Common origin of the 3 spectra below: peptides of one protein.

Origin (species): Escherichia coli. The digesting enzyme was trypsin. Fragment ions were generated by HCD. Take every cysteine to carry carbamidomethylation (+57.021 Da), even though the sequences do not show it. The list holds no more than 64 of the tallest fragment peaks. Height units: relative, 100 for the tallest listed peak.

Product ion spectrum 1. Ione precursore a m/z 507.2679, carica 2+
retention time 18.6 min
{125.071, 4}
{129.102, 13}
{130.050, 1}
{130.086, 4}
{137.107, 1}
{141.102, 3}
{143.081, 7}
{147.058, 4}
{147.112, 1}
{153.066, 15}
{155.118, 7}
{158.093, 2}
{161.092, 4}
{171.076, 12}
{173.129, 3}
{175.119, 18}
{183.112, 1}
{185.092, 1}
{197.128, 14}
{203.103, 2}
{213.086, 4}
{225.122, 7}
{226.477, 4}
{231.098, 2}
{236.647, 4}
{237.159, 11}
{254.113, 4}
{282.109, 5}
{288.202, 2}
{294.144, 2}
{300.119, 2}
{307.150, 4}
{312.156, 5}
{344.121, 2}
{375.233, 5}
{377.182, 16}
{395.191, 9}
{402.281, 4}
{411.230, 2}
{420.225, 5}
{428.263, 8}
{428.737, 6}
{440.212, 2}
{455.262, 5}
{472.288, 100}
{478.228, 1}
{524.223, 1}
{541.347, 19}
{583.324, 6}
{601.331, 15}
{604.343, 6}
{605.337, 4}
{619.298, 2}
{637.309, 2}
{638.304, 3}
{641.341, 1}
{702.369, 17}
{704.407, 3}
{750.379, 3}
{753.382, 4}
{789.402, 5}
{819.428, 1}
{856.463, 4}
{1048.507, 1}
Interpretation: [Gln->pyro-Glu]-QLSTEPSLR (prob. 99%)
Marked peaks: 175.119 (y(1)); 288.202 (y(2)); 375.233 (y(3)); 472.288 (y(4)); 236.647 (y(4) 2+); 601.331 (y(5)); 702.369 (y(6)); 789.402 (y(7)); 225.122 (b(2)); 312.156 (b(3)); 158.093 (y(1)-NH3); 455.262 (y(4)-NH3); 583.324 (y(5)-H2O); 294.144 (b(3)-H2O); 395.191 (b(4)-H2O); 197.128 (a(2)); 185.092 (PS internal); 203.103 (TE-CO internal); 213.086 (TE-H2O internal); 231.098 (TE internal)

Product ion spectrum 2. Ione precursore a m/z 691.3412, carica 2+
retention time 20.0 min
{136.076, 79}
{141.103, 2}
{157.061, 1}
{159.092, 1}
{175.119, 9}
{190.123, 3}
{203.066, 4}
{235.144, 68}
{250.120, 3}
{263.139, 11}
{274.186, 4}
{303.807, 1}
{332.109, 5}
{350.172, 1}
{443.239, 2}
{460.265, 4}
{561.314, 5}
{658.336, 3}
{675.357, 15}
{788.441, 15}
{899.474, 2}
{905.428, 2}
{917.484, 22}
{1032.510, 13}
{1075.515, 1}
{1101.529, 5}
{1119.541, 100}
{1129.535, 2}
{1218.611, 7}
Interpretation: YVSDELNTWVR (prob. 99%)
Marked peaks: 175.119 (y(1)); 274.186 (y(2)); 460.265 (y(3)); 561.314 (y(4)); 675.357 (y(5)); 788.441 (y(6)); 917.484 (y(7)); 1032.510 (y(8)); 1119.541 (y(9)); 1218.611 (y(10)); 263.139 (b(2)); 350.172 (b(3)); 443.239 (y(3)-NH3); 658.336 (y(5)-NH3); 899.474 (y(7)-H2O); 1101.529 (y(9)-H2O); 235.144 (a(2)); 203.066 (SD internal); 332.109 (SDE internal); 136.076 (Imm-Y); 159.092 (Imm-W)

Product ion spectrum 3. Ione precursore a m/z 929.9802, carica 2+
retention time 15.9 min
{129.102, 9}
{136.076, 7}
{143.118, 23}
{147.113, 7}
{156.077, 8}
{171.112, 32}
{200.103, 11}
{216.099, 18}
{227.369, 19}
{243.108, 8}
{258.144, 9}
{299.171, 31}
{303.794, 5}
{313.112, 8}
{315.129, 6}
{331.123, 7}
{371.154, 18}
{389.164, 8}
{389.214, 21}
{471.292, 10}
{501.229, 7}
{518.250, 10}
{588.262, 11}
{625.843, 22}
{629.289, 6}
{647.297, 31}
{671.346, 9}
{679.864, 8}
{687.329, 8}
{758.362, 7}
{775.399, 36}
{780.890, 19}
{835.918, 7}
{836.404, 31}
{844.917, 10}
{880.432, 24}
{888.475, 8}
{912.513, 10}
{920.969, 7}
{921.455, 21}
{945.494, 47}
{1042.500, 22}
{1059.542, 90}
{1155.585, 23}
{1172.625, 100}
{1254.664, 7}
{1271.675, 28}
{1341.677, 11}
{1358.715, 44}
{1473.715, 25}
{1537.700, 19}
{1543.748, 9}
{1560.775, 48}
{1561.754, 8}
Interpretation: VAQSDSVINGLKEENQK (prob. 99%)
Marked peaks: 147.113 (y(1)); 389.214 (y(3)); 518.250 (y(4)); 647.297 (y(5)); 775.399 (y(6)); 888.475 (y(7)); 945.494 (y(8)); 1059.542 (y(9)); 1172.625 (y(10)); 1271.675 (y(11)); 1358.715 (y(12)); 679.864 (y(12) 2+); 1560.775 (y(14)); 780.890 (y(14) 2+); 844.917 (y(15) 2+); 880.432 (y(16) 2+); 171.112 (b(2)); 299.171 (b(3)); 501.229 (b(5)); 588.262 (b(6)); 687.329 (b(7)); 1341.677 (b(13)); 671.346 (b(13) 2+); 129.102 (y(1)-H2O); 258.144 (y(2)-NH3); 629.289 (y(5)-H2O); 758.362 (y(6)-NH3); 1042.500 (y(9)-NH3); 1155.585 (y(10)-NH3); 1254.664 (y(11)-NH3); 1543.748 (y(14)-NH3); 835.918 (y(15)-H2O 2+); 836.404 (y(15)-NH3 2+); 143.118 (a(2)); 920.969 (precursor-H2O 2+); 921.455 (precursor-NH3 2+); 200.103 (AQ internal); 216.099 (QS internal); 243.108 (NQ internal); 313.112 (QSD-H2O internal); 331.123 (QSD internal); 389.164 (SDSV internal)

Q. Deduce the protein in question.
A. Uncharacterized protein YgiM (ygiM, P0ADU0).

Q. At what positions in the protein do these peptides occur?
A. YVSDELNTWVR (27-37), QLSTEPSLR (84-92), VAQSDSVINGLKEENQK (127-143).

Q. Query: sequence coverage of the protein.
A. covered=37; length=206 residues; coverage=18%